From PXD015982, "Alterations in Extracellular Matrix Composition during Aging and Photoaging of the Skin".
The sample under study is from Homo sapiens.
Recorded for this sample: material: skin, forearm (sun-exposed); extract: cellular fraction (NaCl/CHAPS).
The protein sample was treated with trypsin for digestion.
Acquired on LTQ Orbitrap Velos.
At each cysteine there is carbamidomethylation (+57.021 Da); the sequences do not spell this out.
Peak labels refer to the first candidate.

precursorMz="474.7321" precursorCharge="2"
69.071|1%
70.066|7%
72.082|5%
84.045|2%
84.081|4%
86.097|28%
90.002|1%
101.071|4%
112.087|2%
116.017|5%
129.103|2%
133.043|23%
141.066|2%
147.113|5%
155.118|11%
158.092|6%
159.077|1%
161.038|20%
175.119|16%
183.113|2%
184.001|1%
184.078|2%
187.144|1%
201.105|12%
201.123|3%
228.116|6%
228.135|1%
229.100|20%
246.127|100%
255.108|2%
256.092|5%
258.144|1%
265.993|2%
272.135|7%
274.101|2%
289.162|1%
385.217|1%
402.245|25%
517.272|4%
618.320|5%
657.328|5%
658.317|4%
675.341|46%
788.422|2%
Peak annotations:
175.119 → y(1)
289.162 → y(2)
402.245 → y(3)
517.272 → y(4)
618.320 → y(5)
675.341 → y(6)
788.422 → y(7)
158.092 → y(1)-NH3
272.135 → y(2)-NH3
385.217 → y(3)-NH3
657.328 → y(6)-H2O
658.317 → y(6)-NH3
133.043 → a(1)
246.127 → a(2)
141.066 → GT-H2O internal
159.077 → GT internal
228.135 → LN internal
256.092 → GTD-H2O internal
274.101 → GTD internal
86.097 → immonium L/I
112.087 → immonium R-NH3
Top candidate: CIGTDLNR
Probability correct: 99%
Error: +0.2 ppm | Matched intensity: 71% | Cleavages seen: 7 of 7 | Neutral mass: 947.450 Da | Stretches of unproven order: none